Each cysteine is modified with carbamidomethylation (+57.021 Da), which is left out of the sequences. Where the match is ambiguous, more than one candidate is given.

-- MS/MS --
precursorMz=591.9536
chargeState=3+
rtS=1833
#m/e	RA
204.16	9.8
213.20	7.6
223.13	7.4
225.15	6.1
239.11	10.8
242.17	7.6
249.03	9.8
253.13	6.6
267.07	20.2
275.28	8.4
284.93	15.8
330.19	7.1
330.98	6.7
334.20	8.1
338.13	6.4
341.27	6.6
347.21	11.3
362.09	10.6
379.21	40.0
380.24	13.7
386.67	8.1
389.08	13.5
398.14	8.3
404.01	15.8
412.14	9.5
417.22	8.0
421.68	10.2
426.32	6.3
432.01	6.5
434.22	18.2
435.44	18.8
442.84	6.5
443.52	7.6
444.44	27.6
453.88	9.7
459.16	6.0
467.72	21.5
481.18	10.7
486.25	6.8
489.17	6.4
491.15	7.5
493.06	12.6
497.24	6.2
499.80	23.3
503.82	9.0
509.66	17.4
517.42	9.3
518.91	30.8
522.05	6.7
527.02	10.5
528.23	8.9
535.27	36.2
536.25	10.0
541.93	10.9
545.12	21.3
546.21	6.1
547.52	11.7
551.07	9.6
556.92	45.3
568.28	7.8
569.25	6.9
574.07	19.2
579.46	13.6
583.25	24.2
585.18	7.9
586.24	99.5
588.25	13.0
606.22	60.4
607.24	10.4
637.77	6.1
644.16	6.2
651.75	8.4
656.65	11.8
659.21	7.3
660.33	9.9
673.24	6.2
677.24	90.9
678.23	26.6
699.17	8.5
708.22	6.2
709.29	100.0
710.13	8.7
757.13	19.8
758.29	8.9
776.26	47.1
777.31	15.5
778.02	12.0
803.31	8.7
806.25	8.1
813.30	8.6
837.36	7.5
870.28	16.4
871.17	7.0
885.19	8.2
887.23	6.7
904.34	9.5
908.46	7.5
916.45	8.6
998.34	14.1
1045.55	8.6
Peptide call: IM[Oxidation]HM[Oxidation]PDLQVAATCVR (0.99)
Modified residues: oxidation on M2 and oxidation on M4 | Monoisotopic mass: 1772.8372 Da | Mass error: +1.0 ppm | Explained intensity: 42% | Backbone bonds with an ion: 9 of 14 | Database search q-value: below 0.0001 | Protein match: Aspartate-semialdehyde dehydrogenase (asd, Q04797) | Species: Bacillus subtilis | Order not shown by the fragments: I1-H3, P5-D6, C13-R15
Identified fragments:
379.21: b6 2+
389.08: y7 2+
398.14: b3
434.22: y3
499.80: b8 2+
509.66: y9 2+
535.27: y4
536.25: y4 isotope
545.12: b4
546.21: b4 isotope
586.24: p-H2O 3+
588.25: y5-H2O
606.22: y5
607.24: y5 isotope
659.21: y6-H2O
677.24: y6
678.23: y6 isotope
757.13: b6 or y13 2+
776.26: y7
777.31: y7 isotope
870.28: b7
871.17: b7 isotope
904.34: y8
998.34: b8

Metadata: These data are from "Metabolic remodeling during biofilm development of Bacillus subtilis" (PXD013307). organism=Bacillus subtilis subsp. subtilis NCIB 3610 = ATCC 6051 = DSM 10. Sample details: strain: NCIB 3610; material: pellicle biofilm cells; time: 28 h. Protease: trypsin. The method of fragmentation was HCD. Fragment tolerance: 0.5 m/z.